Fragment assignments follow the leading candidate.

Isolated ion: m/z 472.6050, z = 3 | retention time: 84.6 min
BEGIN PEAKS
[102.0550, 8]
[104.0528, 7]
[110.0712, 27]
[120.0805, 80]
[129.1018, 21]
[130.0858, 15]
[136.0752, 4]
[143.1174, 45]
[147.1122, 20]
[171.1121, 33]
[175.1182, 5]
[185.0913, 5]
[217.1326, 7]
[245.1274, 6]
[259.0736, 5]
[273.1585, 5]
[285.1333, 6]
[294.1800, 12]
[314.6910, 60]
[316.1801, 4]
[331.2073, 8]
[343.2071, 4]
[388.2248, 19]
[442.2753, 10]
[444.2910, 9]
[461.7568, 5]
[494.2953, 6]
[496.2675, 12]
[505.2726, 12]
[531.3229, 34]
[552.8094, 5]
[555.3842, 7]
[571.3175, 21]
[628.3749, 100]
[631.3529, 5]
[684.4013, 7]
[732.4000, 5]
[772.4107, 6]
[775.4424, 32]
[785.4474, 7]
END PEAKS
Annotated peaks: y1 at 147.1122, y2 at 294.1800, y4 at 494.2953, y5 at 631.3529, y5++ at 316.1801, y6 at 732.4000, b3 at 343.2071, b4 at 442.2753, b5 at 571.3175, b6 at 684.4013, b7 at 785.4474, b8++ at 461.7568, b9++ at 505.2726, y1-H2O at 129.1018, y1-NH3 at 130.0858, b2-NH3++ at 120.0805, b9-H2O++ at 496.2675, b10-H2O++ at 552.8094, imm. E at 102.0550, imm. H at 110.0712
Sequence: RVSVELTHSLFK
Assignment confidence: 0.99
Lower-ranked matches: none in contention
Intensity explained: 42%
Source protein: Junction plakoglobin (JUP, A0A671VSV9)
Organism: Sparus aurata
Observed mass: 1414.793 Da
Residues whose order the peaks leave open: R1-S3

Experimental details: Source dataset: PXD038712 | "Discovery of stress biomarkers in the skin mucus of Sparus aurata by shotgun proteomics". Species of origin: Sparus aurata. Sample conditions: material: skin mucus; treatment: repeated net-handling. Protease used: trypsin. The mass spectrometer was Q Exactive.